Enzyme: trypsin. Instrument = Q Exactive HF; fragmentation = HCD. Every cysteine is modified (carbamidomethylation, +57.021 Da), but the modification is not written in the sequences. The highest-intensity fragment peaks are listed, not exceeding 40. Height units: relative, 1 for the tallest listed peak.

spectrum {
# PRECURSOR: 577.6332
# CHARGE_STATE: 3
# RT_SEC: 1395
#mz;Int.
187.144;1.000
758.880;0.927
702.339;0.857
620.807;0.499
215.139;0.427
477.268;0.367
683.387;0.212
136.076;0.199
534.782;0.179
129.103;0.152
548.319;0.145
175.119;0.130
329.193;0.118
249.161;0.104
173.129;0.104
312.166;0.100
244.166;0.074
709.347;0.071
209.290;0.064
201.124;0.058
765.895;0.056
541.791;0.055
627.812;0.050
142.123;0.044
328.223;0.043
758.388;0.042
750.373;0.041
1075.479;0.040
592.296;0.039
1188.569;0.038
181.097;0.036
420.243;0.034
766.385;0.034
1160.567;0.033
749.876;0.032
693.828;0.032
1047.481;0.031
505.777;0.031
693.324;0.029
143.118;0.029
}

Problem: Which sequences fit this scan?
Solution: TIIYGDN(deam)NRPSGIPGR
ID confidence: fairly confident, 95%

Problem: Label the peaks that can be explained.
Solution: 187.144 [a2] | 758.880 [y14++] | 702.339 [y13++] | 620.807 [y12++] | 215.139 [b2] | 477.268 [y9++] | 683.387 [y7] | 136.076 [imm. Y] | 534.782 [y10++] | 175.119 [y1] | 329.193 [y3] | 312.166 [y3-NH3] | 328.223 [b3] | 750.373 [b14++] | 592.296 [y11++] | 420.243 [y8++] | 749.876 [y14-H2O++] | 693.828 [y13-NH3++]

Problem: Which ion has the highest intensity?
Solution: The annotation at m/z 187.144 is a2, which stands for the first 2 residues (TI), charge 1+, minus CO.